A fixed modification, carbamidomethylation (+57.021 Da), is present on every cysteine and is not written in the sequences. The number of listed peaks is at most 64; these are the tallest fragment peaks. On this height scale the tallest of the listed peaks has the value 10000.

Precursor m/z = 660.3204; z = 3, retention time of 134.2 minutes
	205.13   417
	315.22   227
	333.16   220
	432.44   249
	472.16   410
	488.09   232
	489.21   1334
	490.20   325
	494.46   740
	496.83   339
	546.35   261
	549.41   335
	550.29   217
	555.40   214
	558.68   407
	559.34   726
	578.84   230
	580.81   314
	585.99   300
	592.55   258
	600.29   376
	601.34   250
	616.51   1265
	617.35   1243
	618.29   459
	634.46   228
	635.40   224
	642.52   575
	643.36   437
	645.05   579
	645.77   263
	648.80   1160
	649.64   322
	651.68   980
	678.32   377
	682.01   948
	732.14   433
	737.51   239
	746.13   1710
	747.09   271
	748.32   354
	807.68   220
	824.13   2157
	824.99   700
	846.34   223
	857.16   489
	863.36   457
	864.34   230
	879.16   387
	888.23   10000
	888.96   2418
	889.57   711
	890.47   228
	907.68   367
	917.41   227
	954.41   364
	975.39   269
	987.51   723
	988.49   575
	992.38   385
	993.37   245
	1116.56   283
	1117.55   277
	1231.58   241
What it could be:
1) KSWFEPLVEDMQRQW (confidence 99%)
Monoisotopic mass: 1977.9407 Da; Error: -0.7 ppm; Intensity explained: 59%; From protein: Apolipoprotein E (APOE, P02649); Position in protein: 280-294; Taxon: Homo sapiens; Order not fixed by the main ion series: K1-F4, P6-L7
Fragment ions: {"y1": 205.13, "y2": 333.16, "y3": 489.21, "y5": 748.32, "y6": 863.36, "y7": 992.38, "y7++": 496.83, "y8++": 546.35, "y10++": 651.68, "b4": 549.41, "b5": 678.32, "b8": 987.51, "b9": 1116.56, "b10": 1231.58, "b10++": 616.51, "b11++": 682.01, "b12++": 746.13, "b13++": 824.13, "b14++": 888.23, "y4-NH3": 600.29, "y6-NH3": 846.34, "y7-NH3": 975.39, "y3 isotope": 490.20, "y6 isotope": 864.34, "b8 isotope": 988.49, "y7 isotope": 993.37}

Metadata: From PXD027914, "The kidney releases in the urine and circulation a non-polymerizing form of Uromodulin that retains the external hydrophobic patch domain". The sample was obtained from Homo sapiens. Sample details: method: Orbitrap Fusion Lumos, chymotrypsin digest, CID. Protease for the digest: chymotrypsin. Peptides were fragmented with CID. Low-resolution MS/MS; allow 0.5 m/z on fragment masses.